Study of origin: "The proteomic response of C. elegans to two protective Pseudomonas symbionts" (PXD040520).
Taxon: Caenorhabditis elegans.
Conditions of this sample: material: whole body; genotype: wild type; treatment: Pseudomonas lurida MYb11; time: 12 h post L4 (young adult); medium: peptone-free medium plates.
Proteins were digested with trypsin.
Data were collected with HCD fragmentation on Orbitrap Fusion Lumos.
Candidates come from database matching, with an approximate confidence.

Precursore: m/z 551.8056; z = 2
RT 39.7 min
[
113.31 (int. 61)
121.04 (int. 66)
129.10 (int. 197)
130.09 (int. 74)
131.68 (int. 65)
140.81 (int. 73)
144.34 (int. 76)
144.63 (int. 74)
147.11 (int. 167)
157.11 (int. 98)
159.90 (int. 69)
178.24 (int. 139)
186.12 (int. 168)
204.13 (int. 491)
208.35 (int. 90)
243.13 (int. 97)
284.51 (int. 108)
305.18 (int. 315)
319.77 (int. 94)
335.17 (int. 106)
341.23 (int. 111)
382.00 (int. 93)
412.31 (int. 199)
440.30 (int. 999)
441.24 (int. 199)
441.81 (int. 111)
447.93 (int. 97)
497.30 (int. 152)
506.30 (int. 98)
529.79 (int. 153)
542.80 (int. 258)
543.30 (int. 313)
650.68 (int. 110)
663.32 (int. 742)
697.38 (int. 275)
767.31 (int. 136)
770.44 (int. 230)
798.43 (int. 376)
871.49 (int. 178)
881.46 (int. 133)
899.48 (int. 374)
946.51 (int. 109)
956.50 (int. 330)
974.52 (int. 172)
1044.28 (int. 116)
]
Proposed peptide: RAIVPC(cam)TTGK (near certain)
Mods: carbamidomethylation on C6
Formula: C46H83N15O14S
Monoisotopic mass: 1101.5965 Da
Error: +0.2 ppm
Intensity explained: 69%
Backbone bonds with an ion: 7 of 9
Species: Caenorhabditis elegans
Peak identities:
ion	m/z
b4	440.30
y6	663.32
y2	204.13
b7	798.43
b8	899.48
b9	956.50
y3	305.18
p-NH3++	543.30
b6	697.38
p-H2O++	542.80
a7	770.44
b8-H2O++	441.24
y1-H2O	129.10
a8	871.49
y2-H2O	186.12
y1	147.11
b8-H2O	881.46
b3	341.23
y9	946.51
y1-NH3	130.09